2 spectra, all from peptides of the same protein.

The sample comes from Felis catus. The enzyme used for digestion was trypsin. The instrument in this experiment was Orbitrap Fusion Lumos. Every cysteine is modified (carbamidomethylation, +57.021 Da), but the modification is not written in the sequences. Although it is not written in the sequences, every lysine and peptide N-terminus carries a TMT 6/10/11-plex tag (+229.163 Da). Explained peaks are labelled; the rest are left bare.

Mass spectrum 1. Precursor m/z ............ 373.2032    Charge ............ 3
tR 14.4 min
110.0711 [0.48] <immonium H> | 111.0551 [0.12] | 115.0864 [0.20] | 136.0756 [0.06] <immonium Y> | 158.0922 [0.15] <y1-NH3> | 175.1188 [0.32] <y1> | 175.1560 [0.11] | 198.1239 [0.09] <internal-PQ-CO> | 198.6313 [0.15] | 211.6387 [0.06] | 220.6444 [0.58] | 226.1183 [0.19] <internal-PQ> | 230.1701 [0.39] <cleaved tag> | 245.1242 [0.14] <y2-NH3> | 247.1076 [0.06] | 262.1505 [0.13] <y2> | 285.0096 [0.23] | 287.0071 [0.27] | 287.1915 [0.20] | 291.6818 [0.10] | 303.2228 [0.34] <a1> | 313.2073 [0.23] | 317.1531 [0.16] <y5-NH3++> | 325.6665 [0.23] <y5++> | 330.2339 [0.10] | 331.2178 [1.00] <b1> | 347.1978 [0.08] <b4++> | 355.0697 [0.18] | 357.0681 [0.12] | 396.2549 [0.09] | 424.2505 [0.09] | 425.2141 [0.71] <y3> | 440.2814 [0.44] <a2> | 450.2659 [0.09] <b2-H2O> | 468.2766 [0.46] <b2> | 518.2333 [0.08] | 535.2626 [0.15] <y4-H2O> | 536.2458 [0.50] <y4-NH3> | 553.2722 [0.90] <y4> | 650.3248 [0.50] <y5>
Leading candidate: THPQYSR [0.99]

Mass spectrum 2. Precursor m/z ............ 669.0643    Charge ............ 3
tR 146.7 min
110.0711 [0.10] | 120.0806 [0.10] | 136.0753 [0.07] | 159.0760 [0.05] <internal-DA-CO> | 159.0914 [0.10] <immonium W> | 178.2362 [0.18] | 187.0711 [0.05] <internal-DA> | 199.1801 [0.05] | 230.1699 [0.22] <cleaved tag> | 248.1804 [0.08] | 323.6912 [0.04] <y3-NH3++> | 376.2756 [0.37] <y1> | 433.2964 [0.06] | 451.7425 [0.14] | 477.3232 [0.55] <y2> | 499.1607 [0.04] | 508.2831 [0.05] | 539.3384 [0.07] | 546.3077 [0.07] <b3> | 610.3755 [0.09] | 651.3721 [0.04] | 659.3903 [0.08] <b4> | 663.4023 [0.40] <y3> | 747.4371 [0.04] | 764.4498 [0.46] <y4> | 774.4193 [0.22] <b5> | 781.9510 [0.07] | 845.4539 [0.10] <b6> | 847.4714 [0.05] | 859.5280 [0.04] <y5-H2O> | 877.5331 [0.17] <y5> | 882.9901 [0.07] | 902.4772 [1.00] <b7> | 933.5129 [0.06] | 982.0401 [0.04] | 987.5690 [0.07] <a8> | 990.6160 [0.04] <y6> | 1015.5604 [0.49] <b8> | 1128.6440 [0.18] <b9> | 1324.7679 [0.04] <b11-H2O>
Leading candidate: QTSLDAGILITWTK [0.99]

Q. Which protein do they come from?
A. hexokinase (HK1, A0ABI7Y7U3).

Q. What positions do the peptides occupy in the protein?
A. THPQYSR (558-564), QTSLDAGILITWTK (747-760).

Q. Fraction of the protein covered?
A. 21 of 1056 residues covered (2%).